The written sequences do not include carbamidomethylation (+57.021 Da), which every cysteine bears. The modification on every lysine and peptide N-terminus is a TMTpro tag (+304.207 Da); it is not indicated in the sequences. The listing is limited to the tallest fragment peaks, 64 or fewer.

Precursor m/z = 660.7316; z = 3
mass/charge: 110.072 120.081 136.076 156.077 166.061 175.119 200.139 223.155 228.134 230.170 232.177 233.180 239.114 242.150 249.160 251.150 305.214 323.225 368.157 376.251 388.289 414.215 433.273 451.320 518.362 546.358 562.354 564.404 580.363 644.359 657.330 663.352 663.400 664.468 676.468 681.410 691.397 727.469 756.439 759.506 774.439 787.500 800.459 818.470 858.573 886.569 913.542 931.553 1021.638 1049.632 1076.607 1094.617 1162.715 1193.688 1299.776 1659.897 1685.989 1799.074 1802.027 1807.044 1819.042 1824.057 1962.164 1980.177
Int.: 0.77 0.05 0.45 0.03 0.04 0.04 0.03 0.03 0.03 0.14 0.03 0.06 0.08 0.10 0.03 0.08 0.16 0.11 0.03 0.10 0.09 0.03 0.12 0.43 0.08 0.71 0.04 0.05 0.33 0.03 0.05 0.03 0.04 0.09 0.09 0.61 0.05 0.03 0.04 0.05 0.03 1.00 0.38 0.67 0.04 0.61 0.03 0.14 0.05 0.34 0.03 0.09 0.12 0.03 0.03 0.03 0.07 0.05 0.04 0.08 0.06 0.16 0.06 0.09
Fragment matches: y1 = 451.32, y2 = 580.36, y3 = 681.41, y4 = 818.47, y5 = 931.55, y6 = 1094.62, y7 = 1193.69, b1 = 376.25, b2 = 433.27, b3 = 546.36, b5 = 787.50, b6 = 886.57, b7 = 1049.63, b8 = 1162.72, b9 = 1299.78, y2-H2O = 562.35, y3-H2O = 663.40, y4-H2O = 800.46, y5-H2O = 913.54, y6-H2O = 1076.61, a3 = 518.36, a5 = 759.51, a6 = 858.57, a7 = 1021.64, precursor = 1980.18, internal QV-CO = 200.14, internal IH-CO = 223.16, internal QV = 228.13, internal HT = 239.11, internal LQ = 242.15, internal IH = 251.15, internal HTE = 368.16, internal YIH = 414.22, H immonium = 110.07, Y immonium = 136.08, intact tag = 305.21
Match: AGLLQVYIHTEK 99%
Modified residues: only the fixed ones
Calculated mass: 1979.1701 Da
Mass error: +1.5 ppm
Bonds covered: 10 of 11
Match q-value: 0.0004
Source protein: 18S rRNA (pseudouridine(1248)-N1)-methyltransferase (EMG1, A0A9F2N1D7)
Precursor neutral mass: 1979.173 Da

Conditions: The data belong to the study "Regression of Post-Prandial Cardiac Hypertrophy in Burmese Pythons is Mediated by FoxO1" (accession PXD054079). Species sampled: Python bivittatus. Sample details: material: heart ventricle tissue; mixed: pooled feeding timepoints (TMT multiplex). The digesting enzyme was trypsin. Which instrument? Q Exactive HF-X. Charge deconvolution was applied to those fragments whose charge was readable.